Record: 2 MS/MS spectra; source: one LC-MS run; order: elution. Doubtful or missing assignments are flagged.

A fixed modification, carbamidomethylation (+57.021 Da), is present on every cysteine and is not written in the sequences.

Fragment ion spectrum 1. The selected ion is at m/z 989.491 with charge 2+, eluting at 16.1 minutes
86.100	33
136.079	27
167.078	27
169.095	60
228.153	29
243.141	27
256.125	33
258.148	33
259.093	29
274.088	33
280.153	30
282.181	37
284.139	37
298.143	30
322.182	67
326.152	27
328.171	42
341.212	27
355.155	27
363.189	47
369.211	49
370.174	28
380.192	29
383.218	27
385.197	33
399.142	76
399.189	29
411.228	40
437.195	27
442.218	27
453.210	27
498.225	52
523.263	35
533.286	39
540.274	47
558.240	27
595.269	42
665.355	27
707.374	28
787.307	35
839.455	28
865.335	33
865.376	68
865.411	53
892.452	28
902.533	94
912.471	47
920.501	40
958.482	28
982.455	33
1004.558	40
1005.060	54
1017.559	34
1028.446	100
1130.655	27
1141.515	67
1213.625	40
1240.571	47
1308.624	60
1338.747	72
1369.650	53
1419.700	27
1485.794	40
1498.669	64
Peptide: VSAMAVRPDMENILERF
Reliability: less likely
Alternative assignments: none
Interpreted peaks:
169.10 b2-18
258.15 b3
322.18 y2
442.22 b5-18
920.50 y7
1419.70 y11

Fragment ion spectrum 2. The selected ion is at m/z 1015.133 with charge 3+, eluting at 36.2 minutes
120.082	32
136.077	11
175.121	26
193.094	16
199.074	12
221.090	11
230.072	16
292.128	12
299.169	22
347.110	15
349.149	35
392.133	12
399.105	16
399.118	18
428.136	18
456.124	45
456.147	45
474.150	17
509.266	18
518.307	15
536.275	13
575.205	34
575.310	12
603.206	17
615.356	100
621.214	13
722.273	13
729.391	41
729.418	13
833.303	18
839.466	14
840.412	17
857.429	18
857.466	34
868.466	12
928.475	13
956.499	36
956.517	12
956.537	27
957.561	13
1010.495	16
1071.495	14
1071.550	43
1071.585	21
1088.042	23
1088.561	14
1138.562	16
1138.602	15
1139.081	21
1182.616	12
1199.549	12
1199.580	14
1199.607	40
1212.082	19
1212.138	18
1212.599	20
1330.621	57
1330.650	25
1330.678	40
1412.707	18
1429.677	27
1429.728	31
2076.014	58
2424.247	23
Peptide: not identified

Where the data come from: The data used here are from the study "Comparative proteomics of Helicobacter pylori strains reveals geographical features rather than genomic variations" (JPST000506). Recorded for this sample: organism: Helicobacter pylori. The enzyme used for digestion was trypsin.